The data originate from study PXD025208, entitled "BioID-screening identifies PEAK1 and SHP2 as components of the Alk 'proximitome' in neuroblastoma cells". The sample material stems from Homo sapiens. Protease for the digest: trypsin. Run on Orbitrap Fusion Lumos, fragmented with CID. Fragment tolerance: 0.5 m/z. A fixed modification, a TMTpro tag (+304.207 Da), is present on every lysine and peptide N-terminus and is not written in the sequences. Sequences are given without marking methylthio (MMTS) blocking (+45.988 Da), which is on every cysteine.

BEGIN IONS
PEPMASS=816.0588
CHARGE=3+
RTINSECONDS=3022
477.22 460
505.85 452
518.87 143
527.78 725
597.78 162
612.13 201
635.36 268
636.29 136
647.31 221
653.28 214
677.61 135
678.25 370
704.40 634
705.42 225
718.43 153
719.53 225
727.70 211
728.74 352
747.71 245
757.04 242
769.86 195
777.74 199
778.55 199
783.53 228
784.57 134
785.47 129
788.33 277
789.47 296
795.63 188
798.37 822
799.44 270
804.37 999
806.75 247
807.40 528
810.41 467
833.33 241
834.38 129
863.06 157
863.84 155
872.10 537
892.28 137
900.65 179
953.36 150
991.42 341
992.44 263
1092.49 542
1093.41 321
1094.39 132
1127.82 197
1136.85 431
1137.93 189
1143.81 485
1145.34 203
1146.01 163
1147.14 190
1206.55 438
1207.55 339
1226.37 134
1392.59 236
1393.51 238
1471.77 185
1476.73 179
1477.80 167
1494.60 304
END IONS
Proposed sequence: SSSSYHTWNTGTEGPFVER, 99%
Mods: only the fixed ones | Chemical formula: C101[13C]7H157N27[15N]2O36 | Precursor error: +1.0 ppm | Backbone bonds with an ion: 11 of 18 | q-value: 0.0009 | Order not fixed by the main ion series: S1-S4, Y5-H6, P15-E18
Labelled peaks: 477.22: b6 2+, 527.78: b7 2+, 635.36: b4-H2O, 636.29: b4-H2O isotope, 647.31: y5, 653.28: b4, 678.25: b9 2+, 704.40: y6, 705.42: y6 isotope, 719.53: b10-H2O 2+, 728.74: b10 2+, 747.71: y13 2+ or b11-H2O 2+, 757.04: b11 2+, 798.37: b5-H2O or b12-H2O 2+, 807.40: b12 2+, 810.41: precursor-H2O 3+, 833.33: y7, 834.38: y7 isotope, 863.06: b13-H2O 2+, 872.10: b13 2+, 900.65: b14 2+, 953.36: b6, 991.42: y9, 992.44: y9 isotope, 1092.49: y10, 1093.41: y10 isotope, 1136.85: b18 2+, 1206.55: y11, 1207.55: y11 isotope, 1392.59: y12, 1393.51: y12 isotope